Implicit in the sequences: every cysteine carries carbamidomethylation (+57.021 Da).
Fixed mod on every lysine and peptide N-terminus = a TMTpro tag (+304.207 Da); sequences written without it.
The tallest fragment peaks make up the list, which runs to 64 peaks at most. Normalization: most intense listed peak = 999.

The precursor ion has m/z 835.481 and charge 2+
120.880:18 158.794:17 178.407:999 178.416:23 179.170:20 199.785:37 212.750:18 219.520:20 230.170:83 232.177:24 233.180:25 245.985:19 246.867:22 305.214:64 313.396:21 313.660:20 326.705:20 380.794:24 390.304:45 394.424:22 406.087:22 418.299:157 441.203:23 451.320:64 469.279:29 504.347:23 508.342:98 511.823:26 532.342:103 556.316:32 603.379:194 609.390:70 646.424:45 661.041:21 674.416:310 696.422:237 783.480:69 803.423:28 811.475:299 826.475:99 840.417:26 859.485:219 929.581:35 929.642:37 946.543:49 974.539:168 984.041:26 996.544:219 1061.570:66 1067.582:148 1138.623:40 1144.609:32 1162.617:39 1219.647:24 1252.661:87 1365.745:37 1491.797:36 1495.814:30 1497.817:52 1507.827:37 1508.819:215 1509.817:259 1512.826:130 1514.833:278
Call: LNAAHYSTGK, probability 0.99
Modified residues: only the fixed ones
Elemental formula: C62[13C]14H122N16[15N]4O21
Calculated monoisotopic mass: 1668.9444 Da
Explained intensity: 51%
Bond coverage: 9 of 9
Species: Homo sapiens
Ion assignments: 305.214 cleaved tag; 390.304 a1; 418.299 b1; 451.320 y1; 504.347 a2; 508.342 y2; 532.342 b2; 603.379 b3; 609.390 y3; 646.424 a4; 674.416 b4; 696.422 y4; 783.480 a5; 811.475 b5; 826.475 precursor-H2O(2+); 859.485 y5; 946.543 a6; 974.539 b6; 996.544 y6; 1061.570 b7; 1067.582 y7; 1138.623 y8; 1144.609 b8-H2O; 1162.617 b8; 1219.647 b9; 1252.661 y9

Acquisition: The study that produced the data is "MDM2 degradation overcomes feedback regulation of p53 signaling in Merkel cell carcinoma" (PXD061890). In terms of species, the sample is from Homo sapiens. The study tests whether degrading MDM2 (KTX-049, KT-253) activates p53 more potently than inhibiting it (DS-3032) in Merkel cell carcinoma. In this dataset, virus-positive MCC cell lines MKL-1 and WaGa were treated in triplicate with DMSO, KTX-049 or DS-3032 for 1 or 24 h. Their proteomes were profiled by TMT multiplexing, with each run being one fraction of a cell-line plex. Protease: trypsin. How were the spectra acquired? On Orbitrap Fusion Lumos, using HCD.